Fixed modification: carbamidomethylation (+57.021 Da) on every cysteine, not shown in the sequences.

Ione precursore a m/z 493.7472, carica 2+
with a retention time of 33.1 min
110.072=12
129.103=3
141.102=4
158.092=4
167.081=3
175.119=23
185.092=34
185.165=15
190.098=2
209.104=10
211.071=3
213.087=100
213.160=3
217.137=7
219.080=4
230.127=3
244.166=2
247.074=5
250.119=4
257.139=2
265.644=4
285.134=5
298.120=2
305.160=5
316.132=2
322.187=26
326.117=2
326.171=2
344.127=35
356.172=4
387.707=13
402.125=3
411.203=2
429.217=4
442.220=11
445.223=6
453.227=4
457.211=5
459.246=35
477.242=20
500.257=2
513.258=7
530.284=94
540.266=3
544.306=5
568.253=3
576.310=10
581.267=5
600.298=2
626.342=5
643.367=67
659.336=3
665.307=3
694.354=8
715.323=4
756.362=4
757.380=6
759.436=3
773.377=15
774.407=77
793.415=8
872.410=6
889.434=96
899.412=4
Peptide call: PDMLAHFR
Estimated confidence: 99%
PTMs: none | Precursor mass error: -0.5 ppm | Matched intensity: 82% | Bonds covered: 7 of 7 | Neutral mass: 985.480 Da
Ion assignments:
- 175.119: y1
- 322.187: y2
- 459.246: y3
- 530.284: y4
- 265.644: y4²⁺
- 643.367: y5
- 774.407: y6
- 387.707: y6²⁺
- 889.434: y7
- 445.223: y7²⁺
- 213.087: b2
- 344.127: b3
- 457.211: b4
- 665.307: b6
- 158.092: y1-NH3
- 305.160: y2-NH3
- 442.220: y3-NH3
- 513.258: y4-NH3
- 626.342: y5-NH3
- 757.380: y6-NH3
- 872.410: y7-NH3
- 326.117: b3-H2O
- 185.092: a2
- 316.132: a3
- 429.217: a4
- 209.104: int. AH
- 219.080: int. DM-CO
- 247.074: int. DM
- 257.139: int. HF-CO
- 285.134: int. HF
- 356.172: int. AHF
- 453.227: int. MLAH
- 110.072: H immonium

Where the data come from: This sample is of Homo sapiens origin. Ions fragmented via HCD.